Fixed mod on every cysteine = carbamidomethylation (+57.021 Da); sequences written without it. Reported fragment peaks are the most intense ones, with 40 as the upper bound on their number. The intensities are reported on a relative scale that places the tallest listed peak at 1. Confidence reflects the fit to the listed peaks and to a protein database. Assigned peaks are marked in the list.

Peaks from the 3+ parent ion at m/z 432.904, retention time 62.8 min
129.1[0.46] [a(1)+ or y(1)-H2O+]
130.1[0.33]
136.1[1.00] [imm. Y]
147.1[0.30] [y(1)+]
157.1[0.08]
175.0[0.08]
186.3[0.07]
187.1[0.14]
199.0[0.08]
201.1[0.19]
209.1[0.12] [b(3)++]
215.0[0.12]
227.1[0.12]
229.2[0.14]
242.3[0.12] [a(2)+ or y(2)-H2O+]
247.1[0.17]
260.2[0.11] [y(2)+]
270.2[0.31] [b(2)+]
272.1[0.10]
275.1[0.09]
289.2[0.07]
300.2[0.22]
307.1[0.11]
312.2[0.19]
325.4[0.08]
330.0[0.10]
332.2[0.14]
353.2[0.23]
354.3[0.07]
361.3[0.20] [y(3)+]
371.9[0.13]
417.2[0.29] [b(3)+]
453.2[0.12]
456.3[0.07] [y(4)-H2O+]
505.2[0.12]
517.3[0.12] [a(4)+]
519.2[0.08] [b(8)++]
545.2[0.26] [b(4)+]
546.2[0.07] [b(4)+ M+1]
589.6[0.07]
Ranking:
#1 RLM[Oxidation]QYDITIK (99%)
Calculated mass: 1295.6908 Da; Bond coverage: 6 of 9; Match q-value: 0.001; Protein: Inter-alpha-trypsin inhibitor heavy chain H1 (Itih1, Q61702); Taxon: Mus musculus; Observed mass: 1295.690 Da; Residues the ladder does not order: R1-L2, Y5-I7

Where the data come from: The sample originates from Mus musculus. Protease for the digest: trypsin. The fragment scans are low resolution (about ±0.5 m/z).